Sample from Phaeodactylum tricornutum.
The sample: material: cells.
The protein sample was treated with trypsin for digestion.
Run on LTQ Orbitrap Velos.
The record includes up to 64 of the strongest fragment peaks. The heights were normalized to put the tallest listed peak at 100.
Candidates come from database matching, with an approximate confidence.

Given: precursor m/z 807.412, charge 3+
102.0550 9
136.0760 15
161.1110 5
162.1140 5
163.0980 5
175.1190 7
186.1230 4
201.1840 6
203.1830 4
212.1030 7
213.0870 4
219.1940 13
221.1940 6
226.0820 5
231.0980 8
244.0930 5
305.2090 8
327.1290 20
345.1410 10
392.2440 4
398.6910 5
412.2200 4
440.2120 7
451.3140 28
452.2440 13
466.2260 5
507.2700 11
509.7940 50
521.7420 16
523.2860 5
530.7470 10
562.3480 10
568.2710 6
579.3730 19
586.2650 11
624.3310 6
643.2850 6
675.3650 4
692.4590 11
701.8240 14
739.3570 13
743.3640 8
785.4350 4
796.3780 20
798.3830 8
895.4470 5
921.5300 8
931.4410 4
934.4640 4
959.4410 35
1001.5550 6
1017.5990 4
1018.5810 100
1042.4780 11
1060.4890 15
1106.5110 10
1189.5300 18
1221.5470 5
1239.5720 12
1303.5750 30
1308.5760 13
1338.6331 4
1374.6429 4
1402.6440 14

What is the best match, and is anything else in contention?
[+304.2054]-M[+15.9949]ATDGYTENVPNDLQK[+304.2054] (confidence 0.99)

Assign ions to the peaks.
102.06 = immonium E, 136.08 = immonium Y, 212.10 = internal PN, 213.09 = internal TE-H2O, 226.08 = internal EN-H2O, 231.10 = internal TE, 244.09 = internal EN, 305.21 = intact tag, 327.13 = internal PND, 345.14 = internal TEN, 440.21 = internal ENVP, 451.31 = y1, 452.24 = b1, 509.79 = y6^2+, 523.29 = b2, 562.35 = y2-NH3, 568.27 = internal PNDLQ, 579.37 = y2, 624.33 = b3, 692.46 = y3, 739.36 = b4, 796.38 = b5, 895.45 = b6-CH4SO, 921.53 = y5, 931.44 = a6, 959.44 = b6, 1001.56 = y6-NH3, 1018.58 = y6, 1042.48 = b7-H2O, 1060.49 = b7, 1189.53 = b8, 1239.57 = b9-CH4SO, 1303.58 = b9, 1374.64 = a10, 1402.64 = b10

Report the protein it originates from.
valine--tRNA ligase (PTTT1_LOCUS4099, A0A8J9T5C2), residues 469 to 484.